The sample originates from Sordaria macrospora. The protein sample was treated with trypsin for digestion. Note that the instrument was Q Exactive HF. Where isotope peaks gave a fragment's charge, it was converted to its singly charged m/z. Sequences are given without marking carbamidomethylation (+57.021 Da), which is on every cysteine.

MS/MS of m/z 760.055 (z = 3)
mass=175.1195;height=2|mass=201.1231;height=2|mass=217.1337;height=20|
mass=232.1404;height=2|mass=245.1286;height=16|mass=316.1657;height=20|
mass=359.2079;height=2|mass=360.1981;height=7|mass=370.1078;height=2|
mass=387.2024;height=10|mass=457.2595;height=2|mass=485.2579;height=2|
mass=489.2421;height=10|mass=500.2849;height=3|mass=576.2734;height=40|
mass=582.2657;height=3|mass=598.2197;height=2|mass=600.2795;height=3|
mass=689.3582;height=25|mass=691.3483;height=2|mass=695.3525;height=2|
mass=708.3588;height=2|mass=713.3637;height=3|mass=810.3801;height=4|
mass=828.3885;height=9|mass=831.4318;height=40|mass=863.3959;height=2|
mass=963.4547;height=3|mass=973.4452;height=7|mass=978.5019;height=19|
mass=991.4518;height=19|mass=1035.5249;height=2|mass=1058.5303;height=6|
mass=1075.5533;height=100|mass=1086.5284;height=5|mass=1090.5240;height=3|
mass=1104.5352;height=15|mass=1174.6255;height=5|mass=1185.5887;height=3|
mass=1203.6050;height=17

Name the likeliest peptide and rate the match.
{"AGLGWDLDYIVPFAAISEQGR": 0.99}

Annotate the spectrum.
175.1195 y1
232.1404 y2
360.1981 y3
489.2421 y4
576.2734 y5
689.3582 y6
831.4318 y8
978.5019 y9
1075.5533 y10
1174.6255 y11
600.2795 b6
713.3637 b7
828.3885 b8
991.4518 b9
1104.5352 b10
1203.6050 b11
1058.5303 y10-NH3
582.2657 b6-H2O
695.3525 b7-H2O
810.3801 b8-H2O
973.4452 b9-H2O
1086.5284 b10-H2O
1185.5887 b11-H2O
963.4547 a9
201.1231 int(IS)
217.1337 int(PF-CO)
245.1286 int(PF)
316.1657 int(PFA)
387.2024 int(PFAA)
500.2849 int(PFAAI)